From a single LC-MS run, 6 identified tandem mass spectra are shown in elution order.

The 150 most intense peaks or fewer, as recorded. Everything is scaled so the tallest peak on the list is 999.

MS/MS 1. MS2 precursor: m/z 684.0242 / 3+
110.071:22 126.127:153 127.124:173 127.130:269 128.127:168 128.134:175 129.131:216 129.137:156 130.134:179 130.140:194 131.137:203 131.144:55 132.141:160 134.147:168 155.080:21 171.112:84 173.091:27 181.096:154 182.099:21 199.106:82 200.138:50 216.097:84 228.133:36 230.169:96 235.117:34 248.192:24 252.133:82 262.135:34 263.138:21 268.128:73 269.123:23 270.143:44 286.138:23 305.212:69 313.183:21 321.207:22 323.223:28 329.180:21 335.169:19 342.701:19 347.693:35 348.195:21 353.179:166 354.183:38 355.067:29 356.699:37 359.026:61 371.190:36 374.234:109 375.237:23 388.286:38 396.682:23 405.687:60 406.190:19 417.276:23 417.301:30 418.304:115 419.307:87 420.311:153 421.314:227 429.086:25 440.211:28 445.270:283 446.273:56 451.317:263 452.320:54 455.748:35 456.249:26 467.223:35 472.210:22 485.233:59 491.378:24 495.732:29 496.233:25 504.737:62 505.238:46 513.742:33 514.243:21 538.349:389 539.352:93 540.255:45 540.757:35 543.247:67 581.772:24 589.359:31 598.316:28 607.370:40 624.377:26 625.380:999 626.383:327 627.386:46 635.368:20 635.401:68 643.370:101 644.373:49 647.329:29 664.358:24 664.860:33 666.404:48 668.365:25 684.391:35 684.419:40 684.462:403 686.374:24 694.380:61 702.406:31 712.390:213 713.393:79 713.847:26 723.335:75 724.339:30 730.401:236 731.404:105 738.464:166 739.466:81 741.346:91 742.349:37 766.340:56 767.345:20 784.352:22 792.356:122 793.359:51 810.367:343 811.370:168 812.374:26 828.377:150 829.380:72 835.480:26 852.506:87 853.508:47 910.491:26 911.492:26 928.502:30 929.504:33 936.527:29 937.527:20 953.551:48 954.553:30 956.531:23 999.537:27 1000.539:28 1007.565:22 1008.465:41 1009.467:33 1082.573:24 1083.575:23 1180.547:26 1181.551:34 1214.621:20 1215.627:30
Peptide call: (tmtpro)-S(ph)APTSPTATNISSK(tmtpro) 99%
Assignments:
y3	625.380
y2	538.349
b5-H2O	810.367
y3 isotope	626.383
b2-H3PO4	445.270
reporter	127.130
y1	451.317
b5-H3PO4	730.401
reporter	129.131
reporter	131.137
reporter	130.140
reporter	130.134
reporter	128.134
reporter	127.124
reporter	134.147
reporter	128.127
b5-H2O isotope	811.370
y4	738.464
reporter	132.141
reporter	129.137
int(PT-H2O)	181.096
reporter	126.127
b5	828.377
b5-H3PO4 isotope	731.404
b4-H3PO4	643.370
y2 isotope	539.352
b4	741.346
y5	852.506
int(TN)	216.097
int(PT-CO)	171.112
int(PT)	199.106
int(APT-H2O)	252.133
y4 isotope	739.466
b4-H2O	723.335
int(PTS-H2O)	268.128
b5 isotope	829.380
tag ion	305.212
b2	543.247
int(PTATN)	485.233
b2-H3PO4 isotope	446.273
reporter	131.144
y1 isotope	452.320
int(NI-CO)	200.138
b4-H3PO4 isotope	644.373
y6	953.551
y5 isotope	853.508
y3 2nd isotope	627.386
int(APT)	270.143
b7-H2O	1008.465
y3-H2O	607.370
b4 isotope	742.349
int(PTAT)	371.190
int(NI)	228.133
b9-H2O isotope	1181.551
b7-H2O isotope	1009.467
b7-H3PO4 isotope	929.504
b7-H3PO4	928.502
y6 isotope	954.553
b10-H3PO4 isotope	1215.627
b4-H2O isotope	724.339
y6-NH3	936.527
int(PTATNI)	598.316
b8-H3PO4 isotope	1000.539
b8-H3PO4	999.537
int(TA)	173.091
b9-H2O	1180.547
b5-H2O 2nd isotope	812.374
y5-NH3	835.480
int(PTS)	286.138
y7-NH3	1007.565
b1	472.210
int(PT-H2O) isotope	182.099
int(TA-H2O)	155.080
int(TNI)	329.180
b10-H3PO4	1214.621
y6-NH3 isotope	937.527

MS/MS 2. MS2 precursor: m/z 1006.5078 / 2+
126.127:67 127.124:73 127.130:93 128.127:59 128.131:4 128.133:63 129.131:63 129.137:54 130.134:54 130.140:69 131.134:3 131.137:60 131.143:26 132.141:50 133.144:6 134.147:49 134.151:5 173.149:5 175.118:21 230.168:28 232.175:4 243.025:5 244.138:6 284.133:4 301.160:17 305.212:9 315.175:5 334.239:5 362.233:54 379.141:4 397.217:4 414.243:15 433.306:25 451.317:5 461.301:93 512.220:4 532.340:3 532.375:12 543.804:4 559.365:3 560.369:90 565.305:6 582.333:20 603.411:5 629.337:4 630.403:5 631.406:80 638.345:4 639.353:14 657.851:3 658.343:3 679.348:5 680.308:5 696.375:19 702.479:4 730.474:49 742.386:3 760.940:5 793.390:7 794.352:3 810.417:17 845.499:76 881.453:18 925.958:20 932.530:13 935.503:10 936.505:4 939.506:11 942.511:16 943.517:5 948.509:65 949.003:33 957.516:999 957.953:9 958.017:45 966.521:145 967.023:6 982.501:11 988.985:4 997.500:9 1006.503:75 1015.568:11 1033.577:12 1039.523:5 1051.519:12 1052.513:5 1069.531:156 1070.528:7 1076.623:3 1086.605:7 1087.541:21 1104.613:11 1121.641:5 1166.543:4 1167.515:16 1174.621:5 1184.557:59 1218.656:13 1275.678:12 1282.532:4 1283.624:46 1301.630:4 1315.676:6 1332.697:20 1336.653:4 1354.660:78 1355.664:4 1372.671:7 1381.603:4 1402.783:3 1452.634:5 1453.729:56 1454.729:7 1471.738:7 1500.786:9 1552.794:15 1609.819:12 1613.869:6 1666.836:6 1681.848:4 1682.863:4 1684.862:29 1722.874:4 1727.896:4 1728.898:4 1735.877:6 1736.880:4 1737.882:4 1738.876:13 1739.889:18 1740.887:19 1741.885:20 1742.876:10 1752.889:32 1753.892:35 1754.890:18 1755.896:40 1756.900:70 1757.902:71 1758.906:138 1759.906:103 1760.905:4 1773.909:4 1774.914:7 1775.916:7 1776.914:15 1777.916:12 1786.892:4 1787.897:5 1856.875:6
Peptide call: (tmtpro)-GVVAVDSTANGGPALGS(ph)R 95%
Assignments:
precursor-H3PO4++	957.516
y12-H3PO4	1069.531
b2	461.301
reporter	127.130
b3	560.369
b4	631.406
y15-H3PO4	1354.660
b6	845.499
precursor++	1006.503
reporter	127.124
reporter	130.140
reporter	126.127
reporter	129.131
reporter	128.133
reporter	131.137
reporter	128.127
y13-H3PO4	1184.557
y16-H3PO4	1453.729
reporter	130.134
b1	362.233
reporter	129.137
reporter	132.141
reporter	134.147
b5	730.474
y14-H3PO4	1283.624
precursor-H3PO4++ isotope	958.017
reporter	131.143
a2	433.306
y1	175.118
y6-H3PO4	582.333
b12	1332.697
y8-H3PO4	696.375
y10-H3PO4	881.453
y3-H3PO4	301.160
y9-H3PO4	810.417
y12	1167.515
y17-H3PO4	1552.794
y4-H3PO4	414.243
y7-H3PO4	639.353
b7	932.530
b10	1218.656
b11	1275.678
b8	1033.577
a3	532.375
y11-H3PO4	982.501
b8-H2O	1015.568
b9	1104.613
tag ion	305.212
precursor-H2O++	997.500
b14	1500.786
y16-H3PO4 isotope	1454.729
y12-H3PO4 isotope	1070.528
b9-H2O	1086.605
b12-NH3	1315.676
reporter	133.144
y2-H3PO4	244.138
b15	1613.869
y6	680.308
a1	334.239
reporter	134.151
y15	1452.634
a4	603.411
y14	1381.603
reporter	128.131
y13	1282.532
a5	702.479
y15-H3PO4 isotope	1355.664
y4	512.220
a9	1076.623
y8	794.352
reporter	131.134

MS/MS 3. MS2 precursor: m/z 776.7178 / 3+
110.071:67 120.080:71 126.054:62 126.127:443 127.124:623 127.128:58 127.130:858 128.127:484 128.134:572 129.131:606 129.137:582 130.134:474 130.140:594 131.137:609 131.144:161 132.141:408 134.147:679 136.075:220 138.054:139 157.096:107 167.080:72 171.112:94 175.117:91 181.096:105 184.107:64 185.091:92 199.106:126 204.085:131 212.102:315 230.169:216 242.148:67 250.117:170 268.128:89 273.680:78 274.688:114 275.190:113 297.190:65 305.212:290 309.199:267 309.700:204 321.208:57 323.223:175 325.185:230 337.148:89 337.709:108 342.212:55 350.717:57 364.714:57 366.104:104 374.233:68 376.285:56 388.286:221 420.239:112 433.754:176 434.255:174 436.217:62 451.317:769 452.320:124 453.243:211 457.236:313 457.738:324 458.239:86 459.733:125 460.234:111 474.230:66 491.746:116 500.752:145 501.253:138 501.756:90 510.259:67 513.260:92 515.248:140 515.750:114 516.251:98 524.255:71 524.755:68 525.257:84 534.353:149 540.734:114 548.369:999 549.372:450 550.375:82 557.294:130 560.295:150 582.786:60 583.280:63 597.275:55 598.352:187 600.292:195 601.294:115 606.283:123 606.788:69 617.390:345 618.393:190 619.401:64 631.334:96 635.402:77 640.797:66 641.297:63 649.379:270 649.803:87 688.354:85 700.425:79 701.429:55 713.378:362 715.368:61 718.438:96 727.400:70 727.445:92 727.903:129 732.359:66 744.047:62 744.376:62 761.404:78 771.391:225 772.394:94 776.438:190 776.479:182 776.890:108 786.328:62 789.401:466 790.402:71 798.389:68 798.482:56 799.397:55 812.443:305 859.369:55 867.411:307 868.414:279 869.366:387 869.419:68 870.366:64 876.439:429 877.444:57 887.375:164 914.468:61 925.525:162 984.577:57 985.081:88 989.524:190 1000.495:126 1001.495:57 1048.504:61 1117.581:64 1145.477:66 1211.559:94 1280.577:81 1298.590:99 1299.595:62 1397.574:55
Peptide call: (tmtpro)-DGT(ph)AGTPNLQLYDM(ox)K(tmtpro) 98%
Assignments:
reporter	127.130
y1	451.317
reporter	134.147
reporter	127.124
reporter	131.137
reporter	129.131
reporter	130.140
reporter	129.137
reporter	128.134
reporter	128.127
reporter	130.134
b6-H3PO4	789.401
reporter	126.127
y4	876.439
reporter	132.141
b6-H2O	869.366
y3	713.378
y4-CH4SO	812.443
tag ion	305.212
y3-CH4SO	649.379
int(PNL)	325.185
immonium Y	136.075
int(PNLQ)	453.243
y5	989.524
y2	598.352
b6	887.375
y5-CH4SO	925.525
reporter	131.144
b3-H3PO4	560.295
y2-CH4SO	534.353
b8-H3PO4	1000.495
y1 isotope	452.320
b1	420.239
b4-H3PO4	631.334
b9	1211.559
b5-H3PO4	688.354
b6-H3PO4 isotope	790.402
y6	1117.581
b6-H2O isotope	870.366
b5	786.328
reporter	127.128
y4 isotope	877.444
b8-H3PO4 isotope	1001.495

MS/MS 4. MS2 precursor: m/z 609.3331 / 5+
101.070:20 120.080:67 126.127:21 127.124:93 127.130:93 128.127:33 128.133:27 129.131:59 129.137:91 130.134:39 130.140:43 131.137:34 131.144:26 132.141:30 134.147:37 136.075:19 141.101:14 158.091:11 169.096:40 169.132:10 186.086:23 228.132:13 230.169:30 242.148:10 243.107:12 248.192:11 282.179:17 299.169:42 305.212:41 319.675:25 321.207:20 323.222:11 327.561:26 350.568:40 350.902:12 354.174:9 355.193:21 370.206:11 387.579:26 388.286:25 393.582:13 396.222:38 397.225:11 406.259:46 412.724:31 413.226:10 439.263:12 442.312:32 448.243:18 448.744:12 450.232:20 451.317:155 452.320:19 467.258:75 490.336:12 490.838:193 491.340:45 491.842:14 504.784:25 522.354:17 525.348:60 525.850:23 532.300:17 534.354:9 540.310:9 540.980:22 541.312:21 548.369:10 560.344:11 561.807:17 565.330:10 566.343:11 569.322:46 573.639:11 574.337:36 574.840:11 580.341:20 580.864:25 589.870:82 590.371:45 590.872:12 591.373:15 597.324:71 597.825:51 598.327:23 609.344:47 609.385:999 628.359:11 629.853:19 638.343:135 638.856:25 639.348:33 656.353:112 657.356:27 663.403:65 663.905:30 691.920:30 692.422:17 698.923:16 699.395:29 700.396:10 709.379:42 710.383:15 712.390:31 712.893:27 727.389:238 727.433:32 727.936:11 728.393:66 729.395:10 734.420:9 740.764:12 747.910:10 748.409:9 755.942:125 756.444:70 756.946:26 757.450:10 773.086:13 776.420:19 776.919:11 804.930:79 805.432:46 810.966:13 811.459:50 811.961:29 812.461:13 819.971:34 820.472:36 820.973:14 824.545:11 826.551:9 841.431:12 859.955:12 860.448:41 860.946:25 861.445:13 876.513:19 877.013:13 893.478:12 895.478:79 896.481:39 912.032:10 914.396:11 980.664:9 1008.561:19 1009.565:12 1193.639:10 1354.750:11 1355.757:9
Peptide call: (tmtpro)-TYSAPAINAIQGGAFES(ph)PK(tmtpro)K(tmtpro) 99%
Assignments:
b4	727.389
y3++	490.838
y1	451.317
b3-H2O	638.343
y9-H3PO4++	755.942
b3	656.353
reporter	127.124
reporter	127.130
reporter	129.137
y5-H3PO4++	589.870
b6	895.478
y9++	804.930
int(PAINA)	467.258
y9-H3PO4++ isotope	756.444
immonium F	120.080
b4 isotope	728.393
y6-H3PO4++	663.403
y4-H3PO4++	525.348
reporter	129.131
y9++ isotope	805.432
b1	406.259
b2	569.322
y5-H3PO4++ isotope	590.371
y3++ isotope	491.340
reporter	130.140
b4-H2O	709.379
int(AIN)	299.169
y10-NH3++	860.448
tag ion	305.212
int(AP)	169.096
reporter	130.134
b6 isotope	896.481
int(PAIN)	396.222
reporter	134.147
y4++	574.337
y10-H3PO4++ isotope	820.472
reporter	131.137
y10-H3PO4++	819.971
reporter	128.127
b3-H2O isotope	639.348
y2++	442.312
y8-H3PO4++	727.433
y6++	712.390
y6-H3PO4++ isotope	663.905
reporter	132.141
a4	699.395
y6++ isotope	712.893
reporter	128.133
b3 isotope	657.356
y3+++	327.561
y9-H3PO4++ 2nd isotope	756.946
reporter	131.144
y10-NH3++ isotope	860.946
y5++	638.856
int(NA)	186.086
y4-H3PO4++ isotope	525.850
reporter	126.127
int(PAINAI)	580.341
immonium Q	101.070
y5-H2O++	629.853
y11-H3PO4++	876.513
immonium Y	136.075
b7	1008.561
y1 isotope	452.320
y8++	776.420
int(PAI)	282.179
y7-H3PO4++	698.923
b4-H2O isotope	710.383
y5-H3PO4++ 3rd isotope	591.373
y10-H3PO4++ 2nd isotope	820.973
int(AP-CO)	141.101
y3++ 2nd isotope	491.842
y11-H3PO4++ isotope	877.013
y10-NH3++ 2nd isotope	861.445
int(IN)	228.132
b7 isotope	1009.565
y5-H3PO4++ 2nd isotope	590.872
int(QGG)	243.107
y10-H2O++	859.955
y8++ isotope	776.919
y8-H3PO4++ isotope	727.936
int(PAIN) isotope	397.225
a3	628.359
int(NA-CO)	158.091
y4++ isotope	574.840
int(AINA)	370.206
int(IQ)	242.148
a4 isotope	700.396
b9	1193.639
y7++	747.910
y4-H2O++	565.330
y9-H3PO4++ 3rd isotope	757.450
y12-H3PO4++	912.032
b4 2nd isotope	729.395
y7++ isotope	748.409
y3	980.664

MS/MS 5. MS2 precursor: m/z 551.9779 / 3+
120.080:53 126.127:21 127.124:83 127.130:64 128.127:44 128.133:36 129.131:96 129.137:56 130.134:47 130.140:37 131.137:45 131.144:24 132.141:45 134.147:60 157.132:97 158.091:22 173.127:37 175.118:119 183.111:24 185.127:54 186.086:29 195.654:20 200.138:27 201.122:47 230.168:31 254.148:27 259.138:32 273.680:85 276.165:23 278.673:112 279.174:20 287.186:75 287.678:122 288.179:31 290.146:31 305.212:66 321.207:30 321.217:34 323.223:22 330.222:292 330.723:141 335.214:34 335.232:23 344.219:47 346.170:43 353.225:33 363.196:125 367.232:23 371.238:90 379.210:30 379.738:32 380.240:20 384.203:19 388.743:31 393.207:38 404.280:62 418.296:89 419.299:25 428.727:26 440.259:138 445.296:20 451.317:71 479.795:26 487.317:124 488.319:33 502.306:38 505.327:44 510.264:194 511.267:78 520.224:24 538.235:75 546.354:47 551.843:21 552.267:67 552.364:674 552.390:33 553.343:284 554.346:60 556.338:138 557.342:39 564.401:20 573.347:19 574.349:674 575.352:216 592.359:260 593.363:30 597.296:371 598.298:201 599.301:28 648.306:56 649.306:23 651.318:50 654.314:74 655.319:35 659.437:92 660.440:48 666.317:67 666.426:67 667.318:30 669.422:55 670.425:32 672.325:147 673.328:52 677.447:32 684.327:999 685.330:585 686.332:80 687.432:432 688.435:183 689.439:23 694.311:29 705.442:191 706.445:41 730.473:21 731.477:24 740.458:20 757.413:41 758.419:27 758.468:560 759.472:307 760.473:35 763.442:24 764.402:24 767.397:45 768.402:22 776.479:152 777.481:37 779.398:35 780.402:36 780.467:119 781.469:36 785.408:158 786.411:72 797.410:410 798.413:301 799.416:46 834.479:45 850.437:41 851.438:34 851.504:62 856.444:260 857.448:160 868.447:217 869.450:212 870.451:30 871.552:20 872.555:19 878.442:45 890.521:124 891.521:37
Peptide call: (tmtpro)-VTSLANLIS(ph)PVR 98%
Assignments:
b3-H2O	574.349
b5-H2O	758.468
b4-H2O	687.432
b5-H2O isotope	759.472
b3	592.359
b3-H2O isotope	575.352
b4	705.442
b4-H2O isotope	688.435
b5	776.479
y4-H3PO4	440.259
b6	890.521
b2-H2O	487.317
y7-H3PO4	780.467
y1	175.118
reporter	129.131
y3	371.238
reporter	127.124
y4	538.235
y6-H3PO4	666.426
tag ion	305.212
reporter	127.130
y8-H3PO4	851.504
b1	404.280
reporter	134.147
reporter	129.137
y5	651.318
reporter	130.134
reporter	131.137
reporter	132.141
y7	878.442
b2	505.327
reporter	128.127
b4 isotope	706.445
reporter	130.140
b5 isotope	777.481
b6 isotope	891.521
y7-H3PO4 isotope	781.469
reporter	128.133
b5-H2O 2nd isotope	760.473
b2-H2O isotope	488.319
y3-H2O	353.225
a4	677.447
b3 isotope	593.363
y4-H2O	520.224
y6	764.402
reporter	131.144
b4-H2O 2nd isotope	689.439
y1-NH3	158.091
reporter	126.127

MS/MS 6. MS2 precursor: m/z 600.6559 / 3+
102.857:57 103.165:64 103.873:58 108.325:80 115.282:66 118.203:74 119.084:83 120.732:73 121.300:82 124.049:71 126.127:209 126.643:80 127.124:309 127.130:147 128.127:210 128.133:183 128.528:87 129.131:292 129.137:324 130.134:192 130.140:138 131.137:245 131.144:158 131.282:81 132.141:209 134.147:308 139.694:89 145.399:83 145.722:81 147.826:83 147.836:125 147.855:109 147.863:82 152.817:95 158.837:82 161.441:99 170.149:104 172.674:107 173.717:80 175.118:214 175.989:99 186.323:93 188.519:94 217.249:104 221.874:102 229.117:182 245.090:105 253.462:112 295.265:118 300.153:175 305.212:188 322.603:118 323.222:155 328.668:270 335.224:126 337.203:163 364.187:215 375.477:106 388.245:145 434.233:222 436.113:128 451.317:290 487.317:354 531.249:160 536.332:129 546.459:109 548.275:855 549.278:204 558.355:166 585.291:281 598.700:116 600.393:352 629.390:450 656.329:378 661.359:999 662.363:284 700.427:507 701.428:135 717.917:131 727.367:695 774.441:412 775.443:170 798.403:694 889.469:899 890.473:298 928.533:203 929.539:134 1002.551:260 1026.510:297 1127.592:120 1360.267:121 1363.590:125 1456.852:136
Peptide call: (tmtpro)-S(ph)LAAALDILNSATR 98%
Assignments:
y6	661.359
y8	889.469
y5	548.275
b4	727.367
b5	798.403
b5-H3PO4	700.427
b4-H3PO4	629.390
y7	774.441
b3	656.329
b2-H3PO4	487.317
reporter	129.137
reporter	127.124
reporter	134.147
y8 isotope	890.473
b7	1026.510
reporter	129.131
y6 isotope	662.363
b2	585.291
y9	1002.551
reporter	131.137
y4	434.233
y1	175.118
reporter	128.127
reporter	126.127
reporter	132.141
y5 isotope	549.278
b7-H3PO4	928.533
reporter	130.134
tag ion	305.212
reporter	128.133
int(LD)	229.117
int(ALD)	300.153
y7 isotope	775.443
b3-H3PO4	558.355
y5-NH3	531.249
reporter	131.144
reporter	127.130
reporter	130.140
b5-H3PO4 isotope	701.428
b7-H3PO4 isotope	929.539
y11-NH3	1127.592

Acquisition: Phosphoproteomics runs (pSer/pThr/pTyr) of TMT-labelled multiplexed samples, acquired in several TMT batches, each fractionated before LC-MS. The sample: fraction: 7. The enzyme used for digestion was trypsin. Fragmentation mode: HCD.